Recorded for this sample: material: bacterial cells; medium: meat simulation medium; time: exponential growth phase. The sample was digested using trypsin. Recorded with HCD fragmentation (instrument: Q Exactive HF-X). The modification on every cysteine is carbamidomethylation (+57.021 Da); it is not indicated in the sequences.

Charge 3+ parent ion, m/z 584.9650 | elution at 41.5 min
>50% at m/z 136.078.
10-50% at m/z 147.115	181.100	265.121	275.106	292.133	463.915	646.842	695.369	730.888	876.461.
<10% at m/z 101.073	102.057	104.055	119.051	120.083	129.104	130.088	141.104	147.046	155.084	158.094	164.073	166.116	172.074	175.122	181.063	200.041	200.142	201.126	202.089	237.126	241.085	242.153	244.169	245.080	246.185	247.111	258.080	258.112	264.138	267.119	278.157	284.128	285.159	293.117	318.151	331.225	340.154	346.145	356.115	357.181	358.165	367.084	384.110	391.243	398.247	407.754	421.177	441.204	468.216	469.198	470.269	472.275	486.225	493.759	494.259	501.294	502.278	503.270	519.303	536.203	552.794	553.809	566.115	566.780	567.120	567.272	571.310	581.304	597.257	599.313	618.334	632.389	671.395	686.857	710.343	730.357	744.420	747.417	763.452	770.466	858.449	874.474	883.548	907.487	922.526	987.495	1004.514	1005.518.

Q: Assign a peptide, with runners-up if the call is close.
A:
- EYAPGEYEIIAGERR (near certain, 99%)

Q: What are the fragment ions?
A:
- imm Y, 136.078
- y12(2+), 695.369
- y12(3+), 463.915
- y11(2+), 646.842
- a2, 265.121
- b2-H2O, 275.106
- y13(2+), 730.888
- y9(2+), 553.809
- b2, 293.117
- y1, 175.122
- y10(2+), 618.334
- int. IAG, 242.153
- y2, 331.225
- int. PGE, 284.128
- y12-NH3(2+), 686.857
- int. PG, 155.084
- int. AGE, 258.112
- y8(2+), 472.275
- y7(2+), 407.754
- y2(2+), 166.116
- a1, 102.057
- y1-NH3, 158.094
- b3-H2O, 346.145
Likely also present: YQEDIQLMK, 2+, precursor 584.30. Ions: y1 147.115, y2 278.157, b2 292.133, y3 391.243, b3 421.177, y4 519.303, b4 536.203, y5 632.389, y6 747.417, y7 876.461